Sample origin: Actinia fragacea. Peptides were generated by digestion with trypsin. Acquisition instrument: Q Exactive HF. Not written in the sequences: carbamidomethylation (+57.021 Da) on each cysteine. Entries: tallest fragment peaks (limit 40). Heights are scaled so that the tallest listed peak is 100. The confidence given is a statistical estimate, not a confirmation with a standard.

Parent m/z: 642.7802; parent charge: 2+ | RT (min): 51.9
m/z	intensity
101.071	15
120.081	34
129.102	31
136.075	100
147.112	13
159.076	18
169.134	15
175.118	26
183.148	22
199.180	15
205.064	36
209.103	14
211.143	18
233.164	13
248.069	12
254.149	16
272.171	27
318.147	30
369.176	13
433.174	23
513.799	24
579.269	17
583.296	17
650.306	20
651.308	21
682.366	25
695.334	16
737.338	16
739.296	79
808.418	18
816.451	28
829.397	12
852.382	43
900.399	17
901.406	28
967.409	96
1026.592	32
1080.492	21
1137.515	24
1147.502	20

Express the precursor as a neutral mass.
1283.546 Da, calculated as (m/z − 1.00728) × 2.

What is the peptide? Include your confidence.
HAFINVM[Oxidation]CNY [almost certain, 99%]

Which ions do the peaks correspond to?
120.081 = imm(F), 136.075 = imm(Y), 209.103 = b2, 583.296 = b5, 682.366 = b6, 829.397 = b7, 1147.502 = y9

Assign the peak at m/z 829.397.
m/z 829.397 represents b7, namely the first 7 residues (HAFINVM), charge 1+.